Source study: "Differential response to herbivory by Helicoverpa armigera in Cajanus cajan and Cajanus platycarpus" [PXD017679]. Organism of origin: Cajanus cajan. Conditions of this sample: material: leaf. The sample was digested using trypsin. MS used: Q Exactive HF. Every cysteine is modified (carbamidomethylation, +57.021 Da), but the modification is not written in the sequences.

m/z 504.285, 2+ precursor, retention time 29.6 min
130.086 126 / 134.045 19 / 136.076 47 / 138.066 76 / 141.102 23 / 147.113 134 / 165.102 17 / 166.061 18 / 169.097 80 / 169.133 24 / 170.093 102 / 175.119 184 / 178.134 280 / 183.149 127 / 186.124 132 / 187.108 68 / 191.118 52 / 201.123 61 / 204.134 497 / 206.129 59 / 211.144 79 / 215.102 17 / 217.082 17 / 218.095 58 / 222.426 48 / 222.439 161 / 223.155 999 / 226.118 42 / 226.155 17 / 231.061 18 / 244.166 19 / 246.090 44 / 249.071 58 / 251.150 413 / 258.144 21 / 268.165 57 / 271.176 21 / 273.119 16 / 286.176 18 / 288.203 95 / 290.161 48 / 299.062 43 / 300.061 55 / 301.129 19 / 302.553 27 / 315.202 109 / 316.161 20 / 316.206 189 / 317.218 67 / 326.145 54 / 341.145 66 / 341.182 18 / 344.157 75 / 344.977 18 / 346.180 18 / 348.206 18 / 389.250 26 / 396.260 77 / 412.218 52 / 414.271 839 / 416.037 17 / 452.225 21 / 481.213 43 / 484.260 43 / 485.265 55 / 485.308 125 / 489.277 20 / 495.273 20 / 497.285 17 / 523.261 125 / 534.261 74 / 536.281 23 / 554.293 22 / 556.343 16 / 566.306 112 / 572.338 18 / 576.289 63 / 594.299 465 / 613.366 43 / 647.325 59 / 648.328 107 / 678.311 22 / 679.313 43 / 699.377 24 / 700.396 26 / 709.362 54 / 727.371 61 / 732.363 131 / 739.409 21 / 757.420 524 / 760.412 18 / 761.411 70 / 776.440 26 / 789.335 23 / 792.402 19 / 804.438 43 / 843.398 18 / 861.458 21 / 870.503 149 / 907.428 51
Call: HIGSGAAPLGK - confident, 99%
Intensity explained: 62%; Bond coverage: 10 of 10; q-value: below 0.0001; Protein match: 4-coumarate--CoA ligase-like 7 (KK1_026308, A0A151SAH6); Organism: Cajanus cajan; Neutral mass: 1006.555 Da
Fragment ions: 147.113 = y1; 204.134 = y2; 317.218 = y3; 414.271 = y4; 485.308 = y5; 556.343 = y6; 613.366 = y7; 700.396 = y8; 757.420 = y9; 870.503 = y10; 251.150 = b2; 452.225 = b5; 523.261 = b6; 594.299 = b7; 346.180 = b8(2+); 804.438 = b9; 861.458 = b10; 130.086 = y1-NH3; 186.124 = y2-H2O; 187.108 = y2-NH3; 396.260 = y4-H2O; 739.409 = y9-H2O; 290.161 = b3-H2O; 576.289 = b7-H2O; 223.155 = a2; 566.306 = a7; 776.440 = a9; 141.102 = internal-AP-CO; 169.097 = internal-AP; 183.149 = internal-PL-CO; 211.144 = internal-PL; 258.144 = internal-IGS; 268.165 = internal-PLG; 273.119 = internal-GSGA